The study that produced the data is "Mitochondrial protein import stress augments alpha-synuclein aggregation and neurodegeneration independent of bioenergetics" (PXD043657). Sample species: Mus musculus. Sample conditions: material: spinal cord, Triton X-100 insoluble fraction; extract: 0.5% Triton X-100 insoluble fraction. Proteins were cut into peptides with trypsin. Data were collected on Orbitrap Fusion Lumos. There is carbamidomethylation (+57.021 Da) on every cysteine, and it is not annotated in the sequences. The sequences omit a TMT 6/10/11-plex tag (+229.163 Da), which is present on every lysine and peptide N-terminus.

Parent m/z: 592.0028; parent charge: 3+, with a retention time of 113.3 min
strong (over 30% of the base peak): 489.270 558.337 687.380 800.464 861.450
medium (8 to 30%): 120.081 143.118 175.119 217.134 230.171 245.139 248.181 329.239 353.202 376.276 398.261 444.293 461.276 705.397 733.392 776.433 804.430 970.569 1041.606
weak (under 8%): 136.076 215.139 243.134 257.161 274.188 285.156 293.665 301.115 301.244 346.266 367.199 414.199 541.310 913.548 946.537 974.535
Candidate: VCPFAGILENGIVR
Confidence: near certain
Monoisotopic mass: 1772.9810 Da; Bonds covered: 11 of 13; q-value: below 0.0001; Neutral mass: 1772.987 Da; Residues whose order the peaks leave open: P3-F4, G11-I12
Annotated peaks: 489.270 (b2) | 861.450 (b6) | 800.464 (y7) | 687.380 (y6) | 558.337 (y5) | 329.239 (b1) | 733.392 (b4) | 230.171 (tag ion) | 970.569 (y9) | 804.430 (b5) | 175.119 (y1) | 705.397 (a4) | 120.081 (F immonium) | 1041.606 (y10) | 776.433 (a5) | 461.276 (a2) | 444.293 (y4) | 974.535 (b7) | 274.188 (y2) | 414.199 (LENG internal) | 257.161 (y2-NH3) | 301.115 (ENG internal) | 301.244 (a1) | 285.156 (NGI internal) | 243.134 (LE internal) | 913.548 (y8) | 946.537 (a7) | 541.310 (y5-NH3) | 215.139 (LE-CO internal)